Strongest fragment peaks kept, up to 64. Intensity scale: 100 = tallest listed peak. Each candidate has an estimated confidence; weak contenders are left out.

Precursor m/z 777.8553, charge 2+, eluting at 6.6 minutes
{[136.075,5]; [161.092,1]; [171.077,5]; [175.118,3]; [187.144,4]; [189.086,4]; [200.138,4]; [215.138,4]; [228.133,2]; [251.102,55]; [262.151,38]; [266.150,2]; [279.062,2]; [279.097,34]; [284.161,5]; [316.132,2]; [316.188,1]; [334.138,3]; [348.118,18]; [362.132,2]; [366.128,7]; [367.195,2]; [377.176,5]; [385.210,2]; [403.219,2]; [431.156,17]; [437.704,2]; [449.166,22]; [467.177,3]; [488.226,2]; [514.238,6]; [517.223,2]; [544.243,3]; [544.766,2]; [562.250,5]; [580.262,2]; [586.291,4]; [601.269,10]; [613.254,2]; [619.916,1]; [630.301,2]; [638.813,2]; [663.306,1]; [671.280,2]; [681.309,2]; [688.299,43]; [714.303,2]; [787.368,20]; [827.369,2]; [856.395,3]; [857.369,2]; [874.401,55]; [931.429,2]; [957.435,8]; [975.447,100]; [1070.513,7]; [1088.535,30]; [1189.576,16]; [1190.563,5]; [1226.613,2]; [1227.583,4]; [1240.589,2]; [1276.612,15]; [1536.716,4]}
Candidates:
- DYSTLTSVSSHDSR (firm)
Mods: none
Molecular formula: C63H99N19O27
Calculated mass: 1553.6958 Da
Bonds covered: 12 of 13
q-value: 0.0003
Neutral mass: 1553.696 Da
Order taken from the database: D1-Y2
Ion assignments: 136.075 -> Y immonium, 161.092 -> internal ST-CO, 171.077 -> internal ST-H2O, 175.118 -> y1, 187.144 -> internal TL-CO, 189.086 -> internal ST, 215.138 -> internal TL, 251.102 -> a2, 262.151 -> y2, 279.097 -> b2, 316.188 -> internal TLT, 348.118 -> b3-H2O, 366.128 -> b3, 377.176 -> y3, 403.219 -> internal STLT, 437.704 -> y8++, 449.166 -> b4-H2O, 467.177 -> b4, 488.226 -> y9++, 514.238 -> y4, 544.766 -> y10++, 562.250 -> b5-H2O, 580.262 -> b5, 586.291 -> y11-H2O++, 601.269 -> y5, 630.301 -> y12-NH3++, 638.813 -> y12++, 671.280 -> y6-NH3, 681.309 -> b6, 688.299 -> y6, 787.368 -> y7, 856.395 -> y8-H2O, 857.369 -> y8-NH3, 874.401 -> y8, 957.435 -> y9-H2O, 975.447 -> y9, 1070.513 -> y10-H2O, 1088.535 -> y10, 1189.576 -> y11, 1276.612 -> y12

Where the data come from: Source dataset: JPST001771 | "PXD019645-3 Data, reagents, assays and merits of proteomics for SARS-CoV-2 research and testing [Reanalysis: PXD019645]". Recorded for this sample: material: cells. Digestion was done with trypsin. These spectra were measured on Orbitrap Fusion Lumos.